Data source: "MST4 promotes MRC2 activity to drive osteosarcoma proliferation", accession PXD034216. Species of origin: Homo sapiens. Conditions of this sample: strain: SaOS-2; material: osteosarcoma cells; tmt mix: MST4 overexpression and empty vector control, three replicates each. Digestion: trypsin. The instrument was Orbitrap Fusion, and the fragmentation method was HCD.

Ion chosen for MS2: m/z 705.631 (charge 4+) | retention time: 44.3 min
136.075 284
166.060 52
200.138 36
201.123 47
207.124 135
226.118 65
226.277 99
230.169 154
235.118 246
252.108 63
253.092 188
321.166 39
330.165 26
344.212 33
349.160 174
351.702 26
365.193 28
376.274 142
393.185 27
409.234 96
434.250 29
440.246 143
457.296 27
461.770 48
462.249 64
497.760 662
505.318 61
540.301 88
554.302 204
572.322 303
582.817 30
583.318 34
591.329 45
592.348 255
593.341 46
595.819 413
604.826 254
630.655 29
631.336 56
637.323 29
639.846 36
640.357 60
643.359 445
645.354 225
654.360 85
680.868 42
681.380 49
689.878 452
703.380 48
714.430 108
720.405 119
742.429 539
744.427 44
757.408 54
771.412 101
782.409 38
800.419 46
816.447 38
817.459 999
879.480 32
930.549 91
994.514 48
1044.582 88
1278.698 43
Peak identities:
y1 +K[TMT6plex]: 376.274
y2 +E: 505.318
y3 +S: 592.348
y4 +Q: 720.405
y5 +P: 817.459
y5++: 409.234
y6 +I: 930.549
y7 +N: 1044.582
y8++ +H: 591.329
y9 +P: 1278.698
y9++: 639.846
b1 +[TMT6plex]-N: 344.212
b2 +L: 457.296
b3 +D: 572.322
b4 +A: 643.359
b5 +V: 742.429
b6 +H: 879.480
b6++: 440.246
b7 +D: 994.514
b7++: 497.760
b8++ +I: 554.302
b9++ +T: 604.826
b10++ +V: 654.360
b11++ +A: 689.878
b12++ +Y: 771.412
b15+++ +PHN: 630.655
y4-NH3: 703.380
y4-H2O++: 351.702
y8-NH3++: 582.817
y9-NH3++: 631.336
b9-H2O++: 595.819
b10-H2O++: 645.354
b11-H2O++: 680.868
a5: 714.430
internal TV: 201.123
internal PH-CO: 207.124
internal PQ: 226.118
internal PH: 235.118
internal HN: 252.108
internal HD: 253.092
internal DIT: 330.165
internal PHN: 349.160
internal HNI: 365.193
imm(Y): 136.075
cleaved tag: 230.169
y8-NH3++ isotope: 583.318
Best candidate: [TMT6plex]-NLDAVHDITVAYPHNIPQSEK[TMT6plex] (99%)
Mods: a TMT 6/10/11-plex tag on the N-terminus and a TMT 6/10/11-plex tag on K21
Molecular formula: C120[13C]8H201N31[15N]2O38
Calculated mass: 2818.5019 Da
Share of listed intensity explained: 90%
Backbone bonds with an ion: 20 of 20
Protein's organism: Homo sapiens
Residues whose order the peaks leave open: none